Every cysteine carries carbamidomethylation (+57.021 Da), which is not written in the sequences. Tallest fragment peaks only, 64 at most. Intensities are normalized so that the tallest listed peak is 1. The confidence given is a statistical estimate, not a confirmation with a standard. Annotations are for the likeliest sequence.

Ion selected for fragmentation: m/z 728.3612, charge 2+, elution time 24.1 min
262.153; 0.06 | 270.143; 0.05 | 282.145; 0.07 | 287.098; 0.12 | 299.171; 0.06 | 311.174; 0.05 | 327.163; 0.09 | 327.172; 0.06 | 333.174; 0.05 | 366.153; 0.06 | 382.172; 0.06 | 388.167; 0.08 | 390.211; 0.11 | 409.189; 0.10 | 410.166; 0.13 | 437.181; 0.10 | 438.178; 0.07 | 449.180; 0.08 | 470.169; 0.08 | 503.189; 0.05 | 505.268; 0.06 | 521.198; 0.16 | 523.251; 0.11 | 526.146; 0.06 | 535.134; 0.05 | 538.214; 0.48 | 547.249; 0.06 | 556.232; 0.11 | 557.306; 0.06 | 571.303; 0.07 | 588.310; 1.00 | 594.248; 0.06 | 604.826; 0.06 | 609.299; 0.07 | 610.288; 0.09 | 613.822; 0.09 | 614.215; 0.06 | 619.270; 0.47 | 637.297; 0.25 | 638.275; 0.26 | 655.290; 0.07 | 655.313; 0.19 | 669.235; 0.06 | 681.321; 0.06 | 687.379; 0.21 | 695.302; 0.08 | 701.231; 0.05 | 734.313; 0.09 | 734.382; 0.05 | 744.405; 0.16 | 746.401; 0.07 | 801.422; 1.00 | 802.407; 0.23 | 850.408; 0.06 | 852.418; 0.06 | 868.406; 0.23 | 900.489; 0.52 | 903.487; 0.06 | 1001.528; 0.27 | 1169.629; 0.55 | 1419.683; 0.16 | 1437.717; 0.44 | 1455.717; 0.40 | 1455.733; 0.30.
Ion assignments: 262.153 y2 +SR | 390.211 y4 +GA | 588.310 y6 +PT | 687.379 y7 +V | 744.405 y8 +G | 801.422 y9 +G | 900.489 y10 +V | 1001.528 y11 +T | 1169.629 y13 +PA | 613.822 y14++ +G | 287.098 b3 +DNG | 556.232 b6 +PAT | 655.313 b7 +V | 868.406 b10 +GGV | 604.826 y14-H2O++ | 437.181 b5-H2O | 637.297 b7-H2O | 638.275 b7-NH3 | 695.302 b8-NH3 | 850.408 b10-H2O | 1455.717 prec | 270.143 internal-PAT | 311.174 internal-GGVP
Top candidate: DNGPATVGGVPTGASR
ID confidence: secure
Mods: none
Chemical formula: C59H98N20O23
Theoretical neutral mass: 1454.7114 Da
Precursor error: -2.4 ppm
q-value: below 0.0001
Measured neutral mass: 1454.708 Da

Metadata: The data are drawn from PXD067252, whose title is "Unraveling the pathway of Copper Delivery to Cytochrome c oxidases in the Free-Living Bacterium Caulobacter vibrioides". Sample origin: Caulobacter vibrioides NA1000. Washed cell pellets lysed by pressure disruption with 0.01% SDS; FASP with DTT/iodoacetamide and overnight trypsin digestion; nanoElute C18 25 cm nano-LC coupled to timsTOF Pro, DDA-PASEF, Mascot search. Recorded for this sample: strain: NA1000; material: whole cells. The protein sample was treated with trypsin for digestion. Mass spectrometer: timsTOF Pro.